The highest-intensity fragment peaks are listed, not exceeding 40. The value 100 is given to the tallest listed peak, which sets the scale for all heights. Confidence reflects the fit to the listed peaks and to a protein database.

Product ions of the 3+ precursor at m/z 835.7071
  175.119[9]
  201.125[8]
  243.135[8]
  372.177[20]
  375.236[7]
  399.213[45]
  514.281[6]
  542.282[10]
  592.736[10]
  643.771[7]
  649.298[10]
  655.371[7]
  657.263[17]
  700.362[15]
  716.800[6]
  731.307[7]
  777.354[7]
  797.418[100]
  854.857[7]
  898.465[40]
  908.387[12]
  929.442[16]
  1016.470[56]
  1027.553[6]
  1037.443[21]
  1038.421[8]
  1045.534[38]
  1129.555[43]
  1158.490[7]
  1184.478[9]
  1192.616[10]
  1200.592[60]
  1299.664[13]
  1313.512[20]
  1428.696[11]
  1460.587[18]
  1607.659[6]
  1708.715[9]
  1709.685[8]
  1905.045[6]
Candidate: TREFDQMEM(ox)EFFTPPELADR (98%)
Modified residues: oxidation on M9; Monoisotopic mass: 2504.0988 Da; Share of listed intensity explained: 56%; Cleavages seen: 11 of 19; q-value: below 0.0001; Protein's organism: Ferrimicrobium acidiphilum; Residues the ladder does not order: T1-D5, P15-D19
What each peak is:
y_1: 175.119
y_6: 700.362
y_7: 797.418
y_7++: 399.213
y_8: 898.465
y_9: 1045.534
y_10: 1192.616
b_5: 649.298
b_6: 777.354
b_7: 908.387
b_8: 1037.443
b_9: 1184.478
b_9++: 592.736
b_10: 1313.512
b_10++: 657.263
b_11: 1460.587
b_12: 1607.659
b_13: 1708.715
b_13++: 854.857
Probably co-isolated: LEEVALSDEYFISR, charge 2, m/z 835.92; its peaks: b_2 243.135, b_3 372.177, y_3 375.236, b_5 542.282, b_6 655.371, y_7 929.442, y_8 1016.470, y_9 1129.555, y_10 1200.592, y_11 1299.664

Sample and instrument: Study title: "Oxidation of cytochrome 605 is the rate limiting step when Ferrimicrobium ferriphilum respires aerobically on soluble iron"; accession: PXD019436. The material is from Ferrimicrobium acidiphilum DSM 19497. The sample: strain: DSM 19497; material: cells. The peptides come from proteins digested with trypsin. Spectra from Orbitrap Fusion, fragmentation method HCD.